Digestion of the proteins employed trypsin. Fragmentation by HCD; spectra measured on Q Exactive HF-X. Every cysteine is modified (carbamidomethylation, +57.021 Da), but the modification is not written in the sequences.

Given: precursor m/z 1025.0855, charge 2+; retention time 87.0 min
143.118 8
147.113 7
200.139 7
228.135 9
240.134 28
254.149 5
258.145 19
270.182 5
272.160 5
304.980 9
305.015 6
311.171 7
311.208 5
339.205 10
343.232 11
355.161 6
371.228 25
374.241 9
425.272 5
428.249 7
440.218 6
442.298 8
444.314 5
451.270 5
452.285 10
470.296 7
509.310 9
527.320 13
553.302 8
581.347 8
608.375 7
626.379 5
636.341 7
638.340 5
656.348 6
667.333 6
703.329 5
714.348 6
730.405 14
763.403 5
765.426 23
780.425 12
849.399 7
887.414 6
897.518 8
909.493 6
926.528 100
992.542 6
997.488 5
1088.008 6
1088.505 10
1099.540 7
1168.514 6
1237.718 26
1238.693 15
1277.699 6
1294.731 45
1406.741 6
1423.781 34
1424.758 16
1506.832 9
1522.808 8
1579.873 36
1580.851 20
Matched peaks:
y1 +K: 147.113
y3 +NI: 374.241
y6 +NEI: 730.405
y8 +PV: 926.528
y11 +PTI: 1237.718
y12 +G: 1294.731
y13 +E: 1423.781
y15 +GV: 1579.873
b3 +GSL: 258.145
b4 +L: 371.228
b5 +V: 470.296
b6 +G: 527.320
b7 +V: 626.379
b10 +EGP: 909.493
y12-17: 1277.699
y13-17: 1406.741
b3-18: 240.134
b5-18: 452.285
b6-18: 509.310
b7-18: 608.375
b11-18: 992.542
a4: 343.232
int(IN-28): 200.139
int(IN): 228.135
int(LVG): 270.182
int(PVN): 311.171
Match: GSLLVGVEGPTIPVNEINIK (confidence 0.99)
Formula: C92H157N23O29; Calculated monoisotopic mass: 2048.1518 Da; Error: +2.3 ppm; Matched intensity: 60%; Backbone bonds with an ion: 12 of 19; Order taken from the database: G1-L3, T11-I12, P13-V14, N15-I17, N18-I19